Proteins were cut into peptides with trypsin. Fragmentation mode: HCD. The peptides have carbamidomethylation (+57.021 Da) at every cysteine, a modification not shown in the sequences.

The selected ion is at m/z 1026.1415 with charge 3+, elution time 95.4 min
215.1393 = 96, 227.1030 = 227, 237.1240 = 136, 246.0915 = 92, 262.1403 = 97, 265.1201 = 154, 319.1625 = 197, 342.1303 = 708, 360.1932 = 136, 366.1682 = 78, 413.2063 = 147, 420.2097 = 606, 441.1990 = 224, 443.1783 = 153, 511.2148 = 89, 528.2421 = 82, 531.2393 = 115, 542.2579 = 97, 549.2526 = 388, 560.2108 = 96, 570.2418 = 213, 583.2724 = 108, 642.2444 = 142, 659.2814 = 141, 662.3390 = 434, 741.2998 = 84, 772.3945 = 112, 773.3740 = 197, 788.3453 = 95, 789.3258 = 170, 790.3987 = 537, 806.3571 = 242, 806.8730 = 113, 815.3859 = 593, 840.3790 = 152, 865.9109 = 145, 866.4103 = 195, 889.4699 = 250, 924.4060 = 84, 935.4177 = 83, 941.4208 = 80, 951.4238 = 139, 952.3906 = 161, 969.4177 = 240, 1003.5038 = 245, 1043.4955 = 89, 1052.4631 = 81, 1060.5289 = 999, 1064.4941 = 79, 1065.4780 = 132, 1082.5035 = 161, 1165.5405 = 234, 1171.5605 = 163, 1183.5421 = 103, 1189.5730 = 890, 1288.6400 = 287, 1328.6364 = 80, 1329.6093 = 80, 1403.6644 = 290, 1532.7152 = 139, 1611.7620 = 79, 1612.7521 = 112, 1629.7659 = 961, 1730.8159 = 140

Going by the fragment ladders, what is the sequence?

Charge 3+ and m/z 1026.1415 put the neutral mass of the precursor at 3075.403 Da.

y ions, from the C-terminus, starting at water plus a proton (19.018):
y2 262.1403: +243.1225 = a gap (could be D + K, or R + S, in either order)
y3 319.1625: +57.0222 = G
y4 420.2097: +101.0472 = T
y5 549.2526: +129.0429 = E
y6 662.3390: +113.0864 = L/I
y7 790.3987: +128.0597 = Q
y8 889.4699: +99.0712 = V
y9 1003.5038: +114.0339 = N
y10 1060.5289: +57.0251 = G
y11 1189.5730: +129.0441 = E
y12 1288.6400: +99.0670 = V
y13 1403.6644: +115.0244 = D
y14 1532.7152: +129.0508 = E
y15 1629.7659: +97.0507 = P
y16 1730.8159: +101.0500 = T
The whole peptide (MH+) lies 1345.59 above the last y ion, matching a stretch that the mass alone does not identify

From a start of one proton (1.007), the b ions read from the N-terminal end:
b2 246.0915: +245.0842 = a gap (could be M + N, in either order)
b? 560.2108: +314.1193 = a gap (could be Q + W, in either order)
b? 659.2814: +99.0706 = V
b? 806.3571: +147.0757 = F
b? 969.4177: +163.0606 = Y
b? 1082.5035: +113.0858 = L/I
b? 1183.5421: +101.0386 = T

Given the precursor mass, the b ion at 1183.5421 and the y ion at 1730.8159 break bonds that are 163.06 apart: Y

So far the sequence reads {245.0842}{314.1193}VFYLTYTPEDVEGNVQLETG{243.1225}, with masses in place of the unread parts. L = Leu or Ile.

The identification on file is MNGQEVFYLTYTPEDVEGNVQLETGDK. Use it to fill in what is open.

The gap of 245.0842 is MN, calculated 245.083.
The gap of 314.1193 is GQE, calculated 314.123.
The gap of 243.1225 is DK, calculated 243.122.
The peptide's calculated mass is 3075.402 Da.

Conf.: secure
Fragment matches:
mz,ion
262.1403,y2 +DK
319.1625,y3 +G
420.2097,y4 +T
549.2526,y5 +E
662.3390,y6 +L
790.3987,y7 +Q
889.4699,y8 +V
1003.5038,y9 +N
1060.5289,y10 +G
1189.5730,y11 +E
1288.6400,y12 +V
1403.6644,y13 +D
1532.7152,y14 +E
1629.7659,y15 +P
815.3859,y15^2
1730.8159,y16 +T
865.9109,y16^2
246.0915,b2 +MN
560.2108,b5 +GQE
659.2814,b6 +V
806.3571,b7 +F
969.4177,b8 +Y
1082.5035,b9 +L
1183.5421,b10 +T
531.2393,y5-H2O
773.3740,y7-NH3
1043.4955,y10-NH3
1171.5605,y11-H2O
1611.7620,y15-H2O
1612.7521,y15-NH3
806.8730,y15-NH3^2
788.3453,b7-H2O
789.3258,b7-NH3
952.3906,b8-NH3
1064.4941,b9-H2O
1065.4780,b9-NH3
1165.5405,b10-H2O
941.4208,a8
215.1393,internal LT
227.1030,internal PE
237.1240,internal TY-CO
265.1201,internal TY
342.1303,internal PED
366.1682,internal TYT
441.1990,internal PEDV
443.1783,internal TPED
570.2418,internal PEDVE
866.4103,y16^2 iso1